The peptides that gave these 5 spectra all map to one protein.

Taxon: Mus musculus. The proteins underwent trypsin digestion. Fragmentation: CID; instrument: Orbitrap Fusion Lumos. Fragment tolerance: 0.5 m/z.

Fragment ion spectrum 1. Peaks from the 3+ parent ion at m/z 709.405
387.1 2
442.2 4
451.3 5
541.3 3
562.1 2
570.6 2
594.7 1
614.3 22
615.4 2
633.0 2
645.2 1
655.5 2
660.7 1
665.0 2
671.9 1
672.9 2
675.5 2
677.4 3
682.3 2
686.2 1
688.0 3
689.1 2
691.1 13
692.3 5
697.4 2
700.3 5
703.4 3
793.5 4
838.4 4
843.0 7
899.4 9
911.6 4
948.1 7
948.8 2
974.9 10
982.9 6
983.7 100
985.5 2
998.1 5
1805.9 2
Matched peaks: y1 = 451.3, y5 2+ = 614.3, y8 2+ = 793.5, y9 2+ = 843.0, b2 = 541.3, b5 = 899.4, b9 2+ = 838.4, parent-H2O 3+ = 703.4
What it could be: {"(tmtpro)-HVNEDSQEK(tmtpro)K(tmtpro)": 0.99}

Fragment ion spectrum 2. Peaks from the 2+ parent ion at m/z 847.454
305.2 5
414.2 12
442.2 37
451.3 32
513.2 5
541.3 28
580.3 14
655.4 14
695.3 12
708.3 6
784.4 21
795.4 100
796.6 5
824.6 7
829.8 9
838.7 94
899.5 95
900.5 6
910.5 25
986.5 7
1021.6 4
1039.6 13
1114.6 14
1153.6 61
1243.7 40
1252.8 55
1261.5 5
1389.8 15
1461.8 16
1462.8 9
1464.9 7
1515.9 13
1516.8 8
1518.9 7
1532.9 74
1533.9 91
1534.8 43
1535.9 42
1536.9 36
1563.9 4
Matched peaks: y1 = 451.3, y2 = 580.3, y3 = 708.3, y4 = 795.4, y5 = 910.5, y6 = 1039.6, y7 = 1153.6, y8 = 1252.8, b1 = 442.2, b2 = 541.3, b3 = 655.4, b4 = 784.4, b5 = 899.5, b6 = 986.5, b7 = 1114.6, b8 = 1243.7, y6-H2O = 1021.6, a1 = 414.2, a2 = 513.2, parent-H2O 2+ = 838.7, y4 isotope = 796.6, b5 isotope = 900.5
What it could be: {"(tmtpro)-HVNEDSQEK(tmtpro)": 0.99}

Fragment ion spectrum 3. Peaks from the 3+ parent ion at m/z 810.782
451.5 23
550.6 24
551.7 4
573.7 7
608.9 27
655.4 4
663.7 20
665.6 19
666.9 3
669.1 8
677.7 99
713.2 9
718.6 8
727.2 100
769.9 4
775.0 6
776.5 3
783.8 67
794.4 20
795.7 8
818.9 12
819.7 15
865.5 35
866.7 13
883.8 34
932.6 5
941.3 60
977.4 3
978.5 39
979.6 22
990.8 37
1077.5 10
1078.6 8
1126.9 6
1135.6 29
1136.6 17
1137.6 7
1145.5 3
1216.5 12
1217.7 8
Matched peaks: y1 = 451.5, y2 = 550.6, y3 = 665.6, y4 = 794.4, y5 = 865.5, y6 = 978.5, y7 = 1077.5, b8 = 1145.5, b8 2+ = 573.7, b9 = 1216.5, b9 2+ = 608.9, b10 2+ = 677.7, b11 2+ = 727.2, b12 2+ = 783.8, b13 2+ = 818.9, b14 2+ = 883.8, b15 2+ = 941.3, b16 2+ = 990.8, y4-H2O = 776.5, y2 isotope = 551.7, y5 isotope = 866.7, y6 isotope = 979.6, y7 isotope = 1078.6
What it could be: {"(tmtpro)-RNEQNGAAAHVIAEDVK(tmtpro)": 0.99}

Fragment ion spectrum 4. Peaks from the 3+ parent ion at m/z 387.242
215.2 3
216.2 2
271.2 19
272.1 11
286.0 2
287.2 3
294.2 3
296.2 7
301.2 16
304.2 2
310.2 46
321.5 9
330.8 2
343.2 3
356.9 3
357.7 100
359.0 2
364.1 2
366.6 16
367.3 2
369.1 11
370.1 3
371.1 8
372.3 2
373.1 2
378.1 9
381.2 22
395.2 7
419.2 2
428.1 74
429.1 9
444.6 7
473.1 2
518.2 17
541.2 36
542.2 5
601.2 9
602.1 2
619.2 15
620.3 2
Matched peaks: y2 = 272.1, y3 = 371.1, y4 = 428.1, y5 = 541.2, y5 2+ = 271.2, y6 2+ = 321.5, b1 = 419.2, b2 = 518.2, b3 = 619.2, b3 2+ = 310.2, b4 2+ = 366.6, b5 2+ = 395.2, b6 2+ = 444.6, b3-H2O = 601.2, b4-H2O 2+ = 357.7, parent-H2O 3+ = 381.2, y3 isotope = 372.3, y4 isotope = 429.1, y5 isotope = 542.2, b3-H2O isotope = 602.1, b3 isotope = 620.3
What it could be: {"(tmtpro)-NVTLGVPR": 0.99}

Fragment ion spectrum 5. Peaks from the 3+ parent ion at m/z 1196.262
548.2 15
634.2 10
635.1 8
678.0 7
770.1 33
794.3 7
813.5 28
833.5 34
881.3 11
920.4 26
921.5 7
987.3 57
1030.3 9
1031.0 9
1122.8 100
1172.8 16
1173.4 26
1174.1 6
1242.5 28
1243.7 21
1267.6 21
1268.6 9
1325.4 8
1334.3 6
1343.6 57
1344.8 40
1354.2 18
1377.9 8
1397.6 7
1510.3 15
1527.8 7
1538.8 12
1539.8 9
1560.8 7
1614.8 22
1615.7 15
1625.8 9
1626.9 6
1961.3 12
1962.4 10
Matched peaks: y2 = 548.2, y5 = 833.5, y6 = 920.4, y9 = 1267.6, y9 2+ = 634.2, y10 2+ = 678.0, y12 = 1538.8, y12 2+ = 770.1, y13 = 1625.8, y13 2+ = 813.5, y16 2+ = 987.3, y17 2+ = 1030.3, y19 2+ = 1122.8, y20 2+ = 1173.4, y24 2+ = 1397.6, b4 = 794.3, b5 = 881.3, b8 = 1242.5, b9 = 1343.6, b11 = 1527.8, b12 = 1614.8, b22 2+ = 1334.3, b23 2+ = 1377.9, y6 isotope = 921.5, b8 isotope = 1243.7, y9 isotope = 1268.6, b9 isotope = 1344.8, y12 isotope = 1539.8, b12 isotope = 1615.7, y13 isotope = 1626.9
What it could be: {"(tmtpro)-YTPQSPTYTPSSPSYSPSSPSYSPTSPK(tmtpro)": 0.99}

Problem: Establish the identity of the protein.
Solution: DNA-directed RNA polymerase II subunit RPB1 (Polr2a, P08775).